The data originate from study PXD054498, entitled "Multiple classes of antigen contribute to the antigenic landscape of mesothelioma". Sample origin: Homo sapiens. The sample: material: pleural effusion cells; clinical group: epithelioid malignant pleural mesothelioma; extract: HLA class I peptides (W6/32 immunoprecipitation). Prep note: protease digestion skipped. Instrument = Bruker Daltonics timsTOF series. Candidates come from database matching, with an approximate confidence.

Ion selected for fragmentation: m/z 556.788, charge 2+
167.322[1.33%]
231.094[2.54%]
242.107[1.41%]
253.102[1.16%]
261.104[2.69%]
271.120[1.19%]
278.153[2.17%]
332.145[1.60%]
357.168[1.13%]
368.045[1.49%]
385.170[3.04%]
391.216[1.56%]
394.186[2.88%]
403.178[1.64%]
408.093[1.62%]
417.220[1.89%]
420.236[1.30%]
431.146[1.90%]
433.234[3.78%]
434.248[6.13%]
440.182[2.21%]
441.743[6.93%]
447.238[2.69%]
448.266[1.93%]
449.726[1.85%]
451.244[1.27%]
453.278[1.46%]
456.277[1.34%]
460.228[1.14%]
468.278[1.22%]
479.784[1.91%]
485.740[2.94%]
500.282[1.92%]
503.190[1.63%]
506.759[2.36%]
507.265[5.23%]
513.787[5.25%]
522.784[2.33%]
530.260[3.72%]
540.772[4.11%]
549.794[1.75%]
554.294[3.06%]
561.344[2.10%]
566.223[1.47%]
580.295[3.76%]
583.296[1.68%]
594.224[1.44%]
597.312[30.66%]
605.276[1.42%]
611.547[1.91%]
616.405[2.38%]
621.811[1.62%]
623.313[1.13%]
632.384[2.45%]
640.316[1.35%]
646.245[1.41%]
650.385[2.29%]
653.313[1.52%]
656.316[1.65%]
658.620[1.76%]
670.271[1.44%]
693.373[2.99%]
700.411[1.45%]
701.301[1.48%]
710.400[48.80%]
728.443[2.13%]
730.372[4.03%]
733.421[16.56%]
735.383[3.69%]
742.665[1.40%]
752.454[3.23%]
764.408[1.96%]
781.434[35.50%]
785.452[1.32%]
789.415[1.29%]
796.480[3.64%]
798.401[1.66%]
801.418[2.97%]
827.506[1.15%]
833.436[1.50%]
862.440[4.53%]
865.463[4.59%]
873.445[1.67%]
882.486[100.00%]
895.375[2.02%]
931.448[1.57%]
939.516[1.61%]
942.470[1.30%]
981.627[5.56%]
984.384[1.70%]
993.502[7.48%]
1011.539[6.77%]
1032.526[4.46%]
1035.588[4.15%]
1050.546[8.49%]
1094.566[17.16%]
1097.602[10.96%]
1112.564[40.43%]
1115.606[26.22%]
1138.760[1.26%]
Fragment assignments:
278.153 y_2 +KM
434.248 y_3 +R
597.312 y_4 +Y
710.400 y_5 +L
781.434 y_6 +A
391.216 y_6^2+
882.486 y_7 +T
441.743 y_7^2+
1011.539 y_8 +E
231.094 b_2 +TE
332.145 b_3 +T
403.178 b_4 +A
417.220 y_3-NH3
580.295 y_4-NH3
693.373 y_5-NH3
764.408 y_6-NH3
865.463 y_7-NH3
433.234 y_7-NH3^2+
993.502 y_8-H2O
385.170 b_4-H2O
1112.564 p
448.266 int(YRK)
561.344 int(LYRK)
Proposed peptides:
  TETALYRKM, probability 99%
Formula: C48H81N13O15S; Matched intensity: 58%; Organism: Homo sapiens; Neutral mass: 1111.561 Da; Order not shown by the fragments: K8-M9